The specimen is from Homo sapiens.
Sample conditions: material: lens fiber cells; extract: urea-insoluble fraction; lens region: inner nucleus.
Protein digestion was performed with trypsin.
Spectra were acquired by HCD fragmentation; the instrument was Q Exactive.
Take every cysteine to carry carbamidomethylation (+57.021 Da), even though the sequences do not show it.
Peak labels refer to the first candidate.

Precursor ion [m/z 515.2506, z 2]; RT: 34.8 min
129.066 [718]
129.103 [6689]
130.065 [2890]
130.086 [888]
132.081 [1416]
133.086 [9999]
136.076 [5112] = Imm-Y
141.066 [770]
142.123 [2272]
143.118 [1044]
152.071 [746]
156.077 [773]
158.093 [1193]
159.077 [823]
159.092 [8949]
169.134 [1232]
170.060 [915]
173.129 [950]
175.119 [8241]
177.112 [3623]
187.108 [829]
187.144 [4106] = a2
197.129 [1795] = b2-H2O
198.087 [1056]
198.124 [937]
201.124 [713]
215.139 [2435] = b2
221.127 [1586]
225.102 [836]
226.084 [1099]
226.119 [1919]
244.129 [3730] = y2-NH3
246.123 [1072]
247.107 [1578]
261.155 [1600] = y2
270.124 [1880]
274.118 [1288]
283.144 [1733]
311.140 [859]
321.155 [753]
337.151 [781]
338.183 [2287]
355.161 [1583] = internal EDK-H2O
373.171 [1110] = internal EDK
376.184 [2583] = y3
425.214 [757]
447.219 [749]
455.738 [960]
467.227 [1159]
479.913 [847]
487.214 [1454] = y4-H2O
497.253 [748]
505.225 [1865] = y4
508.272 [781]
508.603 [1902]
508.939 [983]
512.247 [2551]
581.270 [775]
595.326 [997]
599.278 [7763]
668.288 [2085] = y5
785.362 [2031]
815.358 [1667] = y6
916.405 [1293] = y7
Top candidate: ITFYEDKN (confidence 0.99)
Mods: none; Calculated mass: 1028.4815 Da; Backbone bonds with an ion: 6 of 7; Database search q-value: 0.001; Protein's organism: Homo sapiens; Peptide ends: one end was not made by the enzyme; Order taken from the database: K7-N8